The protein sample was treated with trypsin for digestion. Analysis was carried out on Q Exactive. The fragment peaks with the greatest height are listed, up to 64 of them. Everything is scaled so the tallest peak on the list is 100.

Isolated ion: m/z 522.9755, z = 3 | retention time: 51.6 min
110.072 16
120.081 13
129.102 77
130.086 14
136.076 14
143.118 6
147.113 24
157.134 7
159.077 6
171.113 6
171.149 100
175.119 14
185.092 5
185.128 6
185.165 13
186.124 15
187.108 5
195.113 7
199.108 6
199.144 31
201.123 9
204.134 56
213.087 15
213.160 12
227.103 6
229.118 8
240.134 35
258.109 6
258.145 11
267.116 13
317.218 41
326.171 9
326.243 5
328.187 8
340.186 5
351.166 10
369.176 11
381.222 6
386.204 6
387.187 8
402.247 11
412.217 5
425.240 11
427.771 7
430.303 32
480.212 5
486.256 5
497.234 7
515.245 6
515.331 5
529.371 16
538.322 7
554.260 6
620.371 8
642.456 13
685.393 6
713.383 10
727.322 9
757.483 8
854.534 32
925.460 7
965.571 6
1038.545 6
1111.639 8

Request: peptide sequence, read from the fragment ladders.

With m/z 522.9755 and charge 3+, the precursor has a neutral mass of 1565.905 Da.

Here is the y series, read from the C-terminus and starting from water plus a proton (19.018):
y1 147.113: +128.095 = K
y2 204.134: +57.021 = G
y3 317.218: +113.084 = L/I
y4 430.303: +113.085 = L/I
y5 529.371: +99.068 = V
y6 642.456: +113.085 = L/I
y7 757.483: +115.027 = D
y8 854.534: +97.051 = P
y10 1111.639: +257.105 = a gap that fits A + W, or E + Q (order open)
Subtracting the last y ion from MH+: 455.27 = a gap, left open

b ions in order from the N-terminus, measured from a proton (1.007):
b2 199.144: +198.137 = a mass that would fit V + V
b3 328.187: +129.043 = E
b 713.383: +385.196 = a gap, left open
b 925.460: +212.077 = a gap that fits D + P (order open)
b 1038.545: +113.085 = L/I

Across the two ladders, b 328.187 to the complement of y 1111.639: 128.09 = K

These steps get as far as [gap 198.137]EK[gap 257.105]PDLVLLGK, leaving the gaps open. L stands for leucine or isoleucine, which have the same mass.

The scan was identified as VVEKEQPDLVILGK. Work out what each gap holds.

- VV: calculated 198.137, observed 198.137
- EQ: calculated 257.101, observed 257.105
The whole peptide comes to 1565.903 Da, against 1565.905 measured.

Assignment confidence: confident, 99%
What each peak is: y1-H2O (129.102), y1-NH3 (130.086), internal LG-CO (143.118), y1 (147.113), internal LG (171.113), a2 (171.149), internal PD-CO (185.092), internal LV-CO (185.165), y2-H2O (186.124), y2-NH3 (187.108), b2 (199.144), internal VE-CO (201.123), y2 (204.134), internal PD (213.087), internal LV (213.160), internal VE (229.118), internal EK-H2O (240.134), internal EQ (258.109), internal EK (258.145), y3 (317.218), internal PDL (326.171), internal LVI (326.243), b3 (328.187), internal EKE-H2O (369.176), internal KEQ (386.204), internal EKE (387.187), internal PDLV (425.240), y8^2+ (427.771), y4 (430.303), internal VEKE (486.256), internal EKEQ (515.245), y5 (529.371), internal PDLVI (538.322), y11^2+ (620.371), y6 (642.456), a6 (685.393), b6 (713.383), y7 (757.483), y8 (854.534), b8 (925.460), y9-NH3 (965.571), b9 (1038.545), y10 (1111.639)